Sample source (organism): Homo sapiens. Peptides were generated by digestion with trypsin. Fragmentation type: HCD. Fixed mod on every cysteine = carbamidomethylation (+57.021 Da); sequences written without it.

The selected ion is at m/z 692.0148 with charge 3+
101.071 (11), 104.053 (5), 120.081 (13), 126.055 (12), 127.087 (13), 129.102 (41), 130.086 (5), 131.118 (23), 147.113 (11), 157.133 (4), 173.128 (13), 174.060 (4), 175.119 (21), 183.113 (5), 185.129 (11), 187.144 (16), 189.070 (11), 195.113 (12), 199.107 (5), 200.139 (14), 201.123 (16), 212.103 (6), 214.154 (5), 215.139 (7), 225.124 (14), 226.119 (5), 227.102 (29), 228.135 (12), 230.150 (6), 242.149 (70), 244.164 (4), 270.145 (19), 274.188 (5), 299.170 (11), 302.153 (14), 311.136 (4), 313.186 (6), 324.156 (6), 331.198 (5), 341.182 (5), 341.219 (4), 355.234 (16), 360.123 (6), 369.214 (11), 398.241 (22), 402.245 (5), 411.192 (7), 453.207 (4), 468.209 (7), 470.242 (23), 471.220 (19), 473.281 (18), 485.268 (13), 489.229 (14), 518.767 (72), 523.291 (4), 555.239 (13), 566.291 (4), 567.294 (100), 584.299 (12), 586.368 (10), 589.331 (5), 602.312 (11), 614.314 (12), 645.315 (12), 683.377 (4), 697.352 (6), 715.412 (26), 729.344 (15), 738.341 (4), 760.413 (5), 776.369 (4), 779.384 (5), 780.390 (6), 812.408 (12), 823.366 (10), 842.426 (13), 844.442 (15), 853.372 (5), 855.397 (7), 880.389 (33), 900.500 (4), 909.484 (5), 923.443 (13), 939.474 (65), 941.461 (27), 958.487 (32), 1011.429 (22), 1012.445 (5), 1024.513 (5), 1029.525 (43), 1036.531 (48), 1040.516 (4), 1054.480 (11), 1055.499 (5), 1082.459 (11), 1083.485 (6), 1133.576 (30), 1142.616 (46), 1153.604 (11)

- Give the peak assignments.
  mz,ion
147.113,y1
244.164,y2
398.241,y4
485.268,y5
614.314,y6
729.344,y7
842.426,y8
939.474,y9
470.242,y9²⁺
1036.531,y10
518.767,y10²⁺
1133.576,y11
567.294,y11²⁺
201.123,b2
812.408,b9
941.461,b10
129.102,y1-H2O
130.086,y1-NH3
183.113,b2-H2O
270.145,b3-H2O
369.214,b4-H2O
697.352,b8-H2O
923.443,b10-H2O
173.128,a2
324.156,PEP internal
341.182,VSGP internal

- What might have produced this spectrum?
  1. LSSVSGPSPEPPPLDESPGPK, firm, 99%

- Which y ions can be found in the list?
  y1, y2, y4, y5, y6, y7, y8, y9, y10 and y11.

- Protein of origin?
  Caskin-2 (CASKIN2, Q8WXE0), residues 876 to 896.

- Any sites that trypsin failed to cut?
  Zero.

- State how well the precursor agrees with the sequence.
  We calculate m/z 692.0161, so the error is -1.9 ppm.